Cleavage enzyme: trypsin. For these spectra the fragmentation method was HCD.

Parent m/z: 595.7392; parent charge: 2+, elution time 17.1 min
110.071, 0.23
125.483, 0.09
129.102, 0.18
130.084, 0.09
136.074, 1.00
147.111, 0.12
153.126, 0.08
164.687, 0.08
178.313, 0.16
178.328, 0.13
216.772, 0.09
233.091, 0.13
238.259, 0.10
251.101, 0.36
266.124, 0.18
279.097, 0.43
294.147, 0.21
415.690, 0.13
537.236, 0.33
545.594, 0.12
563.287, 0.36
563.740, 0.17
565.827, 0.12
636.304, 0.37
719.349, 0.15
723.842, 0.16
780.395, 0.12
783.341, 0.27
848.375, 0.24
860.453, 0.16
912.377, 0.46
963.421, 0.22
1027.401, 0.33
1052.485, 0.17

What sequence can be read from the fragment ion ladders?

The precursor ion at m/z 595.7392 carries charge 2+, so its neutral mass is 1189.464 Da.

y series | from C-terminus | start H2O + H+ (19.018):
y1 147.111: +128.093 = K
y2 294.147: +147.036 = M(+15.99)
y4 537.236: +243.089 = a gap that may be D + Q, or E + N, or G + W (this step gives no order)
y5 636.304: +99.068 = V
y6 783.341: +147.037 = M(+15.99)
y7 912.377: +129.036 = E
y8 1027.401: +115.024 = D
From the final y ion to the whole peptide (MH+): 163.07 = Y

That gives YDEM(+15.99)V[243.089 Da]M(+15.99)K; these steps do not settle the rest.

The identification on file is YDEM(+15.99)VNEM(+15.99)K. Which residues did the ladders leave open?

NE weighs 243.086, for the gap of 243.089.
Peptide mass: 1189.463 Da (calculated).

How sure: 99%
Assignments: {"immonium Y": 136.074, "y7": 912.377, "b2": 279.097, "y5": 636.304, "a2": 251.101, "y8": 1027.401, "y4": 537.236, "y6": 783.341, "y7-CH4SO": 848.375, "y2": 294.147, "y1-H2O": 129.102, "precursor-CH4SO^2": 563.740, "y1": 147.111, "y1-NH3": 130.084}